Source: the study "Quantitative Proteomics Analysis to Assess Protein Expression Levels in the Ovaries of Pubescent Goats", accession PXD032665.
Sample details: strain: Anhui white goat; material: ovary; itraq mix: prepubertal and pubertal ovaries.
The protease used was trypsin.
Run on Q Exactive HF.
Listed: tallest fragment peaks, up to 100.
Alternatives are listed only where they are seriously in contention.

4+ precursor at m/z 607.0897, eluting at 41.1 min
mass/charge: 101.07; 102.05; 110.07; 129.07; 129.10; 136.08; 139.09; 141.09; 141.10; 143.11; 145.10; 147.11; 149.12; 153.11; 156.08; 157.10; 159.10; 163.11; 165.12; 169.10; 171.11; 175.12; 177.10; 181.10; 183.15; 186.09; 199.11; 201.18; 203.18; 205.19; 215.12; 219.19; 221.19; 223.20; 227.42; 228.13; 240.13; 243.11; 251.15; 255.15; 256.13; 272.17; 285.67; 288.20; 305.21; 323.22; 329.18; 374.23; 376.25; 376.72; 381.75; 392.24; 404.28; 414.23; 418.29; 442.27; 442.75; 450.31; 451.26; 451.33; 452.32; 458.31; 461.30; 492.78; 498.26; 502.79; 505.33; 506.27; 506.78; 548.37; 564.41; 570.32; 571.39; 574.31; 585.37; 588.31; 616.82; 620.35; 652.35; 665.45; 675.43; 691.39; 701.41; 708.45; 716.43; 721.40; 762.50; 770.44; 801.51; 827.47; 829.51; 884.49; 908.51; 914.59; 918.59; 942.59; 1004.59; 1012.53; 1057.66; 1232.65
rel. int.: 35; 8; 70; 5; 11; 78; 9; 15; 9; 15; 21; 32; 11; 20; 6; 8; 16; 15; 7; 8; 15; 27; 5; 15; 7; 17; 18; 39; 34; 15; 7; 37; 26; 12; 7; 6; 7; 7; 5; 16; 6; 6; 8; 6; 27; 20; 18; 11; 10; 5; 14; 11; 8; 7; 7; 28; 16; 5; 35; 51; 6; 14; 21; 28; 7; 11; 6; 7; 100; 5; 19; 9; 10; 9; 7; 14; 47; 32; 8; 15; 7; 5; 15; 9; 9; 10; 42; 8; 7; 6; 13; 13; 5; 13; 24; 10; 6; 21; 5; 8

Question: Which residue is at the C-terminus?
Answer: Lysine, symbol K.

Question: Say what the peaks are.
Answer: 564.41 = y2 +IK[iTRAQ8plex], 665.45 = y3 +T, 762.50 = y4 +P, 381.75 = y4++, 442.27 = b1 +[iTRAQ8plex]-H, 570.32 = b2 +Q, 285.67 = b2++, 329.18 = b3++ +S, 770.44 = b4 +L, 827.47 = b5 +G, 414.23 = b5++, 884.49 = b6 +G, 442.75 = b6++, 1012.53 = b7 +Q, 506.78 = b7++, 588.31 = b8++ +Y, 616.82 = b9++ +G, 376.72 = b4-H2O++, 498.26 = b7-NH3++, 228.13 = internal LGG, 243.11 = internal GGQ, 101.07 = imm. Q, 110.07 = imm. H, 136.08 = imm. Y, 305.21 = intact tag

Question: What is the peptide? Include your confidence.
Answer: [iTRAQ8plex]-HQSLGGQYGVQGFPTIK[iTRAQ8plex] (confidence 0.99)
Apparently also in the isolation window: [iTRAQ8plex]-SLDTPAANK[iTRAQ8plex]PLHLAVLR/4 at m/z 606.87, with 175.12 = y1, 288.20 = y2, 458.31 = y4, 505.33 = b2, 571.39 = y5, 620.35 = b3, 721.40 = b4, 918.59 = y8